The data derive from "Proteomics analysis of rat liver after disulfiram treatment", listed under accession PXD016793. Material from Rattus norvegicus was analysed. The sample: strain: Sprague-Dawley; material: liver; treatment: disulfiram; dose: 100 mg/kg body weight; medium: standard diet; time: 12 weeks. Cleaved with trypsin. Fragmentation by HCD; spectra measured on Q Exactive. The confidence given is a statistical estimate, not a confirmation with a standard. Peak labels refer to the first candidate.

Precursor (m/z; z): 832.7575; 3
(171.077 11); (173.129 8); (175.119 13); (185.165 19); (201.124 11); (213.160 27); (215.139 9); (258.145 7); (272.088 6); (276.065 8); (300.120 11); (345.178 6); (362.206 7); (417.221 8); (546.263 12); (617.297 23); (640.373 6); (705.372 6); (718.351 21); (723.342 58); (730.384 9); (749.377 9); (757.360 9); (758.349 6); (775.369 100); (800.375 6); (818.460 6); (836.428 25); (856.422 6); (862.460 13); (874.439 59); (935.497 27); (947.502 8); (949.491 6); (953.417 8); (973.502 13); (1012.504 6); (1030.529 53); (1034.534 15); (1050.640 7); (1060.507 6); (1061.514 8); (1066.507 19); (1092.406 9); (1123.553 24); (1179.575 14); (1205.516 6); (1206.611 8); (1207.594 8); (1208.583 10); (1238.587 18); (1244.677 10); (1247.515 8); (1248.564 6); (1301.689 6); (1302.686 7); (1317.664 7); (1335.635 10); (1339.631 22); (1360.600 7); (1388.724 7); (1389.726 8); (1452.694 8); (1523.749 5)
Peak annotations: y1 +R (175.119), y3 +QN (417.221), y4 +E (546.263), y5 +A (617.297), y6 +T (718.351), y7 +G (775.369), y8 +V (874.439), y9 +V (973.502), y10 +G (1030.529), y13 +SSI (1317.664), b8 (953.417), b9 +L (1066.507), b10 +I (1179.575), b14 (1523.749), y7-H2O (757.360), y7-NH3 (758.349), y8-H2O (856.422), y10-H2O (1012.504), b2-H2O (171.077), b3-H2O (300.120), b12-H2O (1335.635), internal IS-CO (173.129), internal IS (201.124), internal SIG (258.145), internal SSIG (345.178), internal PC(+57.02)AH(+57.02)LL (749.377)
Putative peptide: STEPC(+57.02)AH(+57.02)LLISSIGVVGTAEQNR
Reliability: 75%
Other contenders: none